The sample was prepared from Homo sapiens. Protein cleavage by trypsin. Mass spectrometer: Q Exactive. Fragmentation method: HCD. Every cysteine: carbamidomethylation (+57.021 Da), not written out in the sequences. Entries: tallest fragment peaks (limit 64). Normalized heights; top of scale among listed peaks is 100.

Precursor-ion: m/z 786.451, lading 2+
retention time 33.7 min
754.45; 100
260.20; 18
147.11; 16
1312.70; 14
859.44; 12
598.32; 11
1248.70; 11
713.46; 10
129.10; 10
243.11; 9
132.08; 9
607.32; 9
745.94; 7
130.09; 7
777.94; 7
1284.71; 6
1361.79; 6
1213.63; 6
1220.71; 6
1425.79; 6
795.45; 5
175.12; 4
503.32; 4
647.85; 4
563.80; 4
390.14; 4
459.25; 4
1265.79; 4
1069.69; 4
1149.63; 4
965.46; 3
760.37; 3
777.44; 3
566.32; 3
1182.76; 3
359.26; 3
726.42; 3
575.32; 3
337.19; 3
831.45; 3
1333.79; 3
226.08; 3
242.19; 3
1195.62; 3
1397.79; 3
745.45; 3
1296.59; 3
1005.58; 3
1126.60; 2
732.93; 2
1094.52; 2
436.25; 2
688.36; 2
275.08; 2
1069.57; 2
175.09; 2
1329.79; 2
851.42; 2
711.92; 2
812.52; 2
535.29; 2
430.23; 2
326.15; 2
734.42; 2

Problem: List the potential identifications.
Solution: NQM[+15.9949]ITRVPLGSVIK (0.99)

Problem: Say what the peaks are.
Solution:
754.45 parent-64^2
260.20 y2
147.11 y1
1312.70 b12
859.44 b7
598.32 b11-18^2
1248.70 b12-64
713.46 y7
129.10 y1-18
243.11 b2
607.32 b11^2
130.09 y1-17
777.94 parent-17^2
1284.71 a12
1361.79 b13-64
1213.63 b11
1425.79 b13
795.45 b7-64
503.32 y5
647.85 b12-18^2
563.80 b10^2
390.14 b3
1265.79 y12-64
1149.63 b11-64
760.37 b6
777.44 parent-18^2
1182.76 y11
359.26 y3
831.45 a7
226.08 b2-17
242.19 y2-18
1195.62 b11-18
1397.79 a13
1005.58 b9-64
1126.60 b10
1069.57 b9
1329.79 y12
812.52 y8
535.29 b9^2
430.23 b7^2
326.15 b3-64

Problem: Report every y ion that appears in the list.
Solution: y1, y2, y3, y5, y7, y8, y11 and y12.

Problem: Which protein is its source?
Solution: Amine oxidase [flavin-containing] B (MAOB, P27338), residues 283 to 296.

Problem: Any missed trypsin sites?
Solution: 1 missed, following R6.